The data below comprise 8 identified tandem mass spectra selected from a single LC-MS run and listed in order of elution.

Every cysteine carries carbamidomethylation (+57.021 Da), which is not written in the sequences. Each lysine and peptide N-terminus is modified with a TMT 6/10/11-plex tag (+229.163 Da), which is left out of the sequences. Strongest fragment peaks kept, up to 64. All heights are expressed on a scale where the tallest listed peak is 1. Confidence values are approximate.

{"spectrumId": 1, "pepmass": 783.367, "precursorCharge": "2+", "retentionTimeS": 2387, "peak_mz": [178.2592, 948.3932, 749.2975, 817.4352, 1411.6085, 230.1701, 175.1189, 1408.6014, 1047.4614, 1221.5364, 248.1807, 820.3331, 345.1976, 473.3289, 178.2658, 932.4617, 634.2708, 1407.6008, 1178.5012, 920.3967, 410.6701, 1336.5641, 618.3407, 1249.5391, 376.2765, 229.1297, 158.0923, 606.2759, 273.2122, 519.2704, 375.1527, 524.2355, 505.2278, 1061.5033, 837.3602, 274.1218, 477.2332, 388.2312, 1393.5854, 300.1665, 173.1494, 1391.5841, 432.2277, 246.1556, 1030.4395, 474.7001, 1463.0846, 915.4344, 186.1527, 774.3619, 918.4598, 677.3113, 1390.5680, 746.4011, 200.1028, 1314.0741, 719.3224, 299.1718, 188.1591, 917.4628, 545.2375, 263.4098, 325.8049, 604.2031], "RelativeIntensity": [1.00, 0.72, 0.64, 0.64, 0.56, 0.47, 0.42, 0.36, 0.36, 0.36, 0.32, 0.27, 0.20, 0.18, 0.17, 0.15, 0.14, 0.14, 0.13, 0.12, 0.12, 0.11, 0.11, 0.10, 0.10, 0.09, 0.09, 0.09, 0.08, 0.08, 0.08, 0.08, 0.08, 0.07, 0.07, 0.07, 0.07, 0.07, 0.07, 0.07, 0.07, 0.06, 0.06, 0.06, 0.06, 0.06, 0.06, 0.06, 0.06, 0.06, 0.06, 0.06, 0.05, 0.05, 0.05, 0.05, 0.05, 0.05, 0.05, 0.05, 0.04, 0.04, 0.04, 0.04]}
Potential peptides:
1) DCEDAQVMAAAR, secure, 99%
Bond coverage: 11 of 11
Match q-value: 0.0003
Assignments: 175.1189: y1, 246.1556: y2, 388.2312: y4, 519.2704: y5, 618.3407: y6, 746.4011: y7, 817.4352: y8, 932.4617: y9, 1061.5033: y10, 1221.5364: y11, 345.1976: b1, 505.2278: b2, 634.2708: b3, 749.2975: b4, 820.3331: b5, 948.3932: b6, 1047.4614: b7, 1178.5012: b8, 1249.5391: b9, 158.0923: y1-NH3, 229.1297: y2-NH3, 300.1665: y3-NH3, 915.4344: y9-NH3, 1030.4395: b7-NH3, 477.2332: a2, 606.2759: a3, 920.3967: a6, 774.3619: precursor-H2O^2, 200.1028: int AQ, 274.1218: int MAA, 299.1718: int AQV, 230.1701: intact tag

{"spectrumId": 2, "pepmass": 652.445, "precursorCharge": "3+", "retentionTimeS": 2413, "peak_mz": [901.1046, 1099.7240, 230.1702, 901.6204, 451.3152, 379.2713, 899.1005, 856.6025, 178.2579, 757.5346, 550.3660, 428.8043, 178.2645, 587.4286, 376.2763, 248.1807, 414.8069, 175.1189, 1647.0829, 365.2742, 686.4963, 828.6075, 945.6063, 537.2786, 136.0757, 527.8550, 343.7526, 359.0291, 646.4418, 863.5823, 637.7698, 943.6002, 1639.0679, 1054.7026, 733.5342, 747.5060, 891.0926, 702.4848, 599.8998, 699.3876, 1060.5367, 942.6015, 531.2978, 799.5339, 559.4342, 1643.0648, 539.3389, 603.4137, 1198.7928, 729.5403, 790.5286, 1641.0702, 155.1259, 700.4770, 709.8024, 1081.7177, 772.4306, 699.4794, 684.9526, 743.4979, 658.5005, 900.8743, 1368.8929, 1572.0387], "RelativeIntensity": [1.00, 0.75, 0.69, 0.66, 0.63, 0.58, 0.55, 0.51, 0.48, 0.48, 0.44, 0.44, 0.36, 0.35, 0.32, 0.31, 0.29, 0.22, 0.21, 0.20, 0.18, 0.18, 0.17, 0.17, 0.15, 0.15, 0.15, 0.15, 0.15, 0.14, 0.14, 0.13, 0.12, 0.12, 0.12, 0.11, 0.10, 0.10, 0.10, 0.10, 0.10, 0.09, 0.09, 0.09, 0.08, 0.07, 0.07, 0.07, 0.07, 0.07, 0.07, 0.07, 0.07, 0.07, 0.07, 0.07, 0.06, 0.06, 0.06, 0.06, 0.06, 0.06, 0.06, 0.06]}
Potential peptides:
1) KVAVPTPAKK, secure, 99%
Bond coverage: 7 of 9
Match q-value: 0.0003
Assignments: 376.2763: y1, 733.5342: y2, 901.6204: y4, 451.3152: y4^2, 1099.7240: y6, 550.3660: y6^2, 1198.7928: y7, 599.8998: y7^2, 1368.8929: y9, 684.9526: y9^2, 587.4286: b1, 686.4963: b2, 343.7526: b2^2, 757.5346: b3, 379.2713: b3^2, 856.6025: b4, 428.8043: b4^2, 1054.7026: b6, 527.8550: b6^2, 790.5286: b9^2, 1081.7177: y6-H2O, 559.4342: a1, 658.5005: a2, 729.5403: a3, 828.6075: a4, 646.4418: precursor-H2O^3, 230.1702: intact tag

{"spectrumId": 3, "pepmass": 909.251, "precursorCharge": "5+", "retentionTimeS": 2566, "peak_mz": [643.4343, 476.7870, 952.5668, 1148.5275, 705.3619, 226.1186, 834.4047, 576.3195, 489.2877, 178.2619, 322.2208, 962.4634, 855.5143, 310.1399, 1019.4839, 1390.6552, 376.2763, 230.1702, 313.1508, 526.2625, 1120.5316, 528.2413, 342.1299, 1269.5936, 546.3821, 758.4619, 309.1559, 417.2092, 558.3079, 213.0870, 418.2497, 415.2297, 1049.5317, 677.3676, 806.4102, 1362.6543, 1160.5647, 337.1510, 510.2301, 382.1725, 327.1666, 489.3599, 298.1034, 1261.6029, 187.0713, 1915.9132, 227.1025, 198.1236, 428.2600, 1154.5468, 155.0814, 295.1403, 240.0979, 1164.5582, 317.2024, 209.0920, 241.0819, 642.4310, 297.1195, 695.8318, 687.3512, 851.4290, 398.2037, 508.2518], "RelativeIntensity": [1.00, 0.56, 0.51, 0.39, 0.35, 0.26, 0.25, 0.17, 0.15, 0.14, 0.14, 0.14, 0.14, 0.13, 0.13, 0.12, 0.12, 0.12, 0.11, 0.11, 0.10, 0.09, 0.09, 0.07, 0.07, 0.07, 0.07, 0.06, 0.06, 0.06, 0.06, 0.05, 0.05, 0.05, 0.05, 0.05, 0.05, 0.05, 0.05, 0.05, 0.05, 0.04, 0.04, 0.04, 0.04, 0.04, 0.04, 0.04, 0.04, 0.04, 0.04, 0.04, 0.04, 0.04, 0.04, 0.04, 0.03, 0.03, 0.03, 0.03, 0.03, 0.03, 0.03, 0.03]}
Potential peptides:
1) STASEEQGEPEDSTSAKDTEPGATAQPQSSQPPDPGLK, probable, 90%
Bond coverage: 18 of 37
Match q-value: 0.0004
Protein's organism: Cricetulus griseus
Assignments: 376.2763: y1, 489.3599: y2, 546.3821: y3, 643.4343: y4, 322.2208: y4^2, 758.4619: y5, 855.5143: y6, 428.2600: y6^2, 952.5668: y7, 476.7870: y7^2, 317.2024: b1, 418.2497: b2, 489.2877: b3, 576.3195: b4, 705.3619: b5, 834.4047: b6, 962.4634: b7, 1019.4839: b8, 1148.5275: b9, 1154.5468: b18^2, 1269.5936: b20^2, 558.3079: b4-H2O, 687.3512: b5-H2O, 677.3676: a5, 806.4102: a6, 1120.5316: a9, 155.0814: int PG, 187.0713: int GE, 198.1236: int QP-CO, 209.0920: int EP-H2O, 213.0870: int PD, 226.1186: int QP, 227.1025: int EP, 295.1403: int PQS-H2O, 310.1399: int PPD, 313.1508: int PQS, 327.1666: int PGAT, 342.1299: int PED, 398.2037: int TAQP, 526.2625: int PGATAQ, 528.2413: int PQSSQ, 230.1702: intact tag

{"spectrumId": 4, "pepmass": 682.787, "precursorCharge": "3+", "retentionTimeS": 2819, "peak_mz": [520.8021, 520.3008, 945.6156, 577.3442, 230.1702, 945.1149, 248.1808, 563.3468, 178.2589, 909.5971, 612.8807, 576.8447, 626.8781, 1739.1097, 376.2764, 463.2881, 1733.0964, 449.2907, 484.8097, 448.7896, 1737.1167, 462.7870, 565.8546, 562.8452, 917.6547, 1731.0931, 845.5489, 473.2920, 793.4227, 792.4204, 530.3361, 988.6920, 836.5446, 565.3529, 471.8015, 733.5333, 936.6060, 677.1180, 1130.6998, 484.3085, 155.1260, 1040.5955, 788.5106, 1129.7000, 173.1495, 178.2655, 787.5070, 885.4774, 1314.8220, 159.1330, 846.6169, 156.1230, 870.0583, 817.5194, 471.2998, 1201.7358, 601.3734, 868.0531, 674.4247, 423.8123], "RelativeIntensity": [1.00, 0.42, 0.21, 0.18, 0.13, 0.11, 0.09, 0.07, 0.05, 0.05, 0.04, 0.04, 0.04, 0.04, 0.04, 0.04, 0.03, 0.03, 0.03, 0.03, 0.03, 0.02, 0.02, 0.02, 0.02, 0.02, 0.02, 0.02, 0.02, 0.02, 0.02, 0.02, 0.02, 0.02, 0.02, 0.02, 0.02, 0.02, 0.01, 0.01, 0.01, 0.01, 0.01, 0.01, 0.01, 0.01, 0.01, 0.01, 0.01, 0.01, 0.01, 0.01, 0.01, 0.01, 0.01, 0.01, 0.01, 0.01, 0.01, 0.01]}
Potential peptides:
1) TKEQLAALKK, probable, 90%
Bond coverage: 7 of 9
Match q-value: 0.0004
Assignments: 376.2764: y1, 733.5333: y2, 846.6169: y3, 423.8123: y3^2, 917.6547: y4, 988.6920: y5, 817.5194: b3, 473.2920: b4^2, 1129.7000: b6, 565.3529: b6^2, 677.1180: precursor-NH3^3, 230.1702: intact tag, 565.8546: b6^2 isotope, 1130.6998: b6 isotope

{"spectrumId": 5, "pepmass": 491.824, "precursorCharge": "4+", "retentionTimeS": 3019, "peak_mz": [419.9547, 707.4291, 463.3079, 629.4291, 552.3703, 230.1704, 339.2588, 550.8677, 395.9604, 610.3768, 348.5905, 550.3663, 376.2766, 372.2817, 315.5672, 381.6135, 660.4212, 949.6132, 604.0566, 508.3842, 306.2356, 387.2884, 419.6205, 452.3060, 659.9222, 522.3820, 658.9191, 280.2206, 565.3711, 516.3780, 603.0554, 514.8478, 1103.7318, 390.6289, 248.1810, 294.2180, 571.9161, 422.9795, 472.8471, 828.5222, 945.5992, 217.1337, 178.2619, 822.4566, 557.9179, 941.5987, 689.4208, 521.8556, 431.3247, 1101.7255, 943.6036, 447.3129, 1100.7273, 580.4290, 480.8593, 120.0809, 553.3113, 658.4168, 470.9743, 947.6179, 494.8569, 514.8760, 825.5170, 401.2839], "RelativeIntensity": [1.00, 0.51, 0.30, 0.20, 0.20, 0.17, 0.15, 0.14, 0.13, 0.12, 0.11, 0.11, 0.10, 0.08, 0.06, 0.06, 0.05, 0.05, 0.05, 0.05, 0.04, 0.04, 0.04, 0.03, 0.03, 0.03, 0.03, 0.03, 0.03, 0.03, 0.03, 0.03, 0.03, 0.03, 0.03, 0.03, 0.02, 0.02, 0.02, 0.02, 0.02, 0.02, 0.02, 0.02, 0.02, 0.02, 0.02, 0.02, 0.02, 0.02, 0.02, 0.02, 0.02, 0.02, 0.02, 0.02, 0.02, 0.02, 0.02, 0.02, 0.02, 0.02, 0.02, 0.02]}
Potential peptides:
1) KKVVDPFSK, secure, 99%
Bond coverage: 8 of 8
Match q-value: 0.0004
Assignments: 376.2766: y1, 463.3079: y2, 610.3768: y3, 707.4291: y4, 822.4566: y5, 294.2180: b1^2, 472.8471: b2^2, 315.5672: b2^3, 522.3820: b3^2, 348.5905: b3^3, 571.9161: b4^2, 381.6135: b4^3, 629.4291: b5^2, 419.9547: b5^3, 452.3060: b6^3, 689.4208: y4-H2O, 120.0809: imm. F, 230.1704: intact tag

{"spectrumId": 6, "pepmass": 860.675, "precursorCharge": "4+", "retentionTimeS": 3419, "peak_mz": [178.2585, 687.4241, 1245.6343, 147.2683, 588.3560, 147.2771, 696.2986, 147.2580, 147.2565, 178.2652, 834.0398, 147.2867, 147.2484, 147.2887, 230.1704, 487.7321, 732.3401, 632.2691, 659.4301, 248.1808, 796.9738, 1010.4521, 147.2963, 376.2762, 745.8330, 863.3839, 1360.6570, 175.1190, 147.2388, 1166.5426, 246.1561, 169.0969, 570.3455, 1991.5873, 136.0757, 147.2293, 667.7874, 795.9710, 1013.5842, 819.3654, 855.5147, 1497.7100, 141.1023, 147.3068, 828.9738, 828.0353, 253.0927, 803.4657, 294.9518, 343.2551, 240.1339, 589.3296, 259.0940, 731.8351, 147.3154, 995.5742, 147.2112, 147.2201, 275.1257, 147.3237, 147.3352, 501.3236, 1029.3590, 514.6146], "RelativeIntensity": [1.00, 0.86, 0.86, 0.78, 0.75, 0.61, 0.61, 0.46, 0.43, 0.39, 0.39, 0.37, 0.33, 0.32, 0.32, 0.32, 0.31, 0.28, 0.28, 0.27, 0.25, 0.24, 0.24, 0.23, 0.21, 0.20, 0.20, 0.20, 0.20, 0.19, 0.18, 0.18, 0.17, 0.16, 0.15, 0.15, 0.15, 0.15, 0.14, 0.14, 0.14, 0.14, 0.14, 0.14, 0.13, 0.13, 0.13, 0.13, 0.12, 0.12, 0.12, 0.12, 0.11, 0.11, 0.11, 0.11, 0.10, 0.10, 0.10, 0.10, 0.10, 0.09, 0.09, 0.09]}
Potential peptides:
1) LTGSVPAASYEEEELHHDPSEETLTIEAR, probable, 90%
Bond coverage: 13 of 28
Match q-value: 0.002
Protein's organism: Cricetulus griseus
Assignments: 175.1190: y1, 246.1561: y2, 589.3296: y5, 803.4657: y7, 1245.6343: y11, 1360.6570: y12, 1497.7100: y13, 343.2551: b1, 501.3236: b3, 588.3560: b4, 687.4241: b5, 855.5147: b7, 1013.5842: b9, 570.3455: b4-H2O, 995.5742: b9-H2O, 659.4301: a5, 240.1339: int PAA, 136.0757: imm. Y, 230.1704: intact tag

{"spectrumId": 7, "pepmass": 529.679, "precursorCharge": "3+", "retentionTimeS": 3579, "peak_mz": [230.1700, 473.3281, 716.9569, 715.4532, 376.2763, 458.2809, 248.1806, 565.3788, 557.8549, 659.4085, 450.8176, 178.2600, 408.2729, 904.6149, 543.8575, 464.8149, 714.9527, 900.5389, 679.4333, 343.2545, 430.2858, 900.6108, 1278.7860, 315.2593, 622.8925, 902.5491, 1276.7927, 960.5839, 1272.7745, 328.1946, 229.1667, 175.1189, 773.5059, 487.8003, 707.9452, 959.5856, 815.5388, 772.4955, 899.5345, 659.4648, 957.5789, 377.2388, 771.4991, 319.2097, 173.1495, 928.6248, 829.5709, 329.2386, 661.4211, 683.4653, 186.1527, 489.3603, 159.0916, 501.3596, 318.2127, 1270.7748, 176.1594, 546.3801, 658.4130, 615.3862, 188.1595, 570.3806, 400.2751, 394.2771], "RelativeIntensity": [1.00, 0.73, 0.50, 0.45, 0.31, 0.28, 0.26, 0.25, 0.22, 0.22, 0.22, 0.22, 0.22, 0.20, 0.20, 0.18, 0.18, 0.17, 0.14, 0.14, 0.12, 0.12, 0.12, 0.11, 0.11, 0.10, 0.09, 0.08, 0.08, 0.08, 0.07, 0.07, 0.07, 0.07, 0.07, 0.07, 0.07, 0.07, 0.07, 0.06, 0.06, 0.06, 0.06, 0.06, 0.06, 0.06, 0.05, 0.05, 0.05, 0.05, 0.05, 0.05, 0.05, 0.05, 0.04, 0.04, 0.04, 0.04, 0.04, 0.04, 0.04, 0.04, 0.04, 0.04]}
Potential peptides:
1) IDKIWPK, probable, 85%
2) LDKIWPK, outside chance, 15%
I/L variants: identical fragment masses.
Bond coverage: 6 of 6
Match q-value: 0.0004
Assignments (first sequence): 376.2763: y1, 473.3281: y2, 659.4085: y3, 772.4955: y4, 565.3788: y5^2, 622.8925: y6^2, 343.2545: b1, 458.2809: b2, 815.5388: b3, 408.2729: b3^2, 928.6248: b4, 464.8149: b4^2, 557.8549: b5^2, 315.2593: a1, 430.2858: a2, 159.0916: imm. W, 230.1700: intact tag

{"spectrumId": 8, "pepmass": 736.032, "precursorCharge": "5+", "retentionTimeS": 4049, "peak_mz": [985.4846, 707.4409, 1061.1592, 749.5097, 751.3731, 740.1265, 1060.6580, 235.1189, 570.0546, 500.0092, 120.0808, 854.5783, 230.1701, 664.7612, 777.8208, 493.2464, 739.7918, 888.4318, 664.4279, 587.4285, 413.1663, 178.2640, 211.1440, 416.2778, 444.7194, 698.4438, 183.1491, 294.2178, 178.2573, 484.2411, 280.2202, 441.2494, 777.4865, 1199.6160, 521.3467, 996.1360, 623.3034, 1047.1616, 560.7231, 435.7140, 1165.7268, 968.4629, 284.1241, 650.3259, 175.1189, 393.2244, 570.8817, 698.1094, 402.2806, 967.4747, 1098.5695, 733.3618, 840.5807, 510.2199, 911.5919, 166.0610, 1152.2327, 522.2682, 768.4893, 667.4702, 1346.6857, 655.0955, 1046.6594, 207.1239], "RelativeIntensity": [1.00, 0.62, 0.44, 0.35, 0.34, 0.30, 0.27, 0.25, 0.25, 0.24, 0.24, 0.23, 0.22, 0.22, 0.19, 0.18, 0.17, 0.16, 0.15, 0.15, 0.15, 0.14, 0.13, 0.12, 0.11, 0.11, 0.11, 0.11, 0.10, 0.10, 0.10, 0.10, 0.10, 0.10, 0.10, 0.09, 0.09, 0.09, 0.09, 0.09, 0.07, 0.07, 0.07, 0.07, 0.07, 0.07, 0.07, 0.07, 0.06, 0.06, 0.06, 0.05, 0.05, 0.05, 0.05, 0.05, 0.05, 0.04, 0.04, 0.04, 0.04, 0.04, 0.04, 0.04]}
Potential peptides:
1) KPFPLVKPLPGEEPLFTIPHTQEAFR, secure, 99%
Bond coverage: 19 of 25
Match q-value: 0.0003
Protein's organism: Cricetulus griseus
Assignments: 175.1189: y1, 393.2244: y3, 522.2682: y4, 650.3259: y5, 751.3731: y6, 888.4318: y7, 444.7194: y7^2, 985.4846: y8, 493.2464: y8^2, 1098.5695: y9, 1199.6160: y10, 1346.6857: y11, 587.4285: b1, 294.2178: b1^2, 416.2778: b3^2, 521.3467: b5^2, 570.8817: b6^2, 749.5097: b7^2, 500.0092: b7^3, 854.5783: b9^2, 570.0546: b9^3, 996.1360: b12^2, 664.4279: b12^3, 1060.6580: b13^2, 707.4409: b13^3, 739.7918: b14^3, 1165.7268: b15^2, 777.4865: b15^3, 733.3618: y6-H2O, 435.7140: y7-H2O^2, 967.4747: y8-H2O, 968.4629: y8-NH3, 484.2411: y8-H2O^2, 183.1491: int PL-CO, 207.1239: int PH-CO, 211.1440: int PL, 235.1189: int PH, 284.1241: int PGE, 413.1663: int PGEE, 510.2199: int PGEEP, 623.3034: int PLPGEE, 667.4702: int PLVK, 911.5919: int PFPLVK, 120.0808: imm. F, 230.1701: intact tag, 664.7612: b12^3 isotope, 740.1265: b14^3 isotope, 777.8208: b15^3 isotope, 1061.1592: b13^2 isotope

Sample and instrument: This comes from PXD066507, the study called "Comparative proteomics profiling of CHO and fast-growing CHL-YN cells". Organism of origin: Cricetulus griseus. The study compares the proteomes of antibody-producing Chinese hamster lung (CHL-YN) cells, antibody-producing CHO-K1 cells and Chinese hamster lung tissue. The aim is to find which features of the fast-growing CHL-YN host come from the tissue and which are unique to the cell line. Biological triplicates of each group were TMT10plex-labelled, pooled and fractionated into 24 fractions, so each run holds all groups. RIPA lysis, DTT/iodoacetamide, SP3 cleanup, on-bead trypsin digestion, TMT10plex labelling, pooling, basic reversed-phase fractionation into 24 fractions; nanoLC C18 90 min gradient, Orbitrap Fusion Lumos, data-dependent top-15 HCD MS2. Experimental condition: tmt channels: CHO-K1-IgG cells, CHL-YN-IgG cells, lung tissue (triplicates); fraction: 23. Protease used: trypsin. Peptides were fragmented with HCD and the spectra were recorded on Orbitrap Fusion Lumos.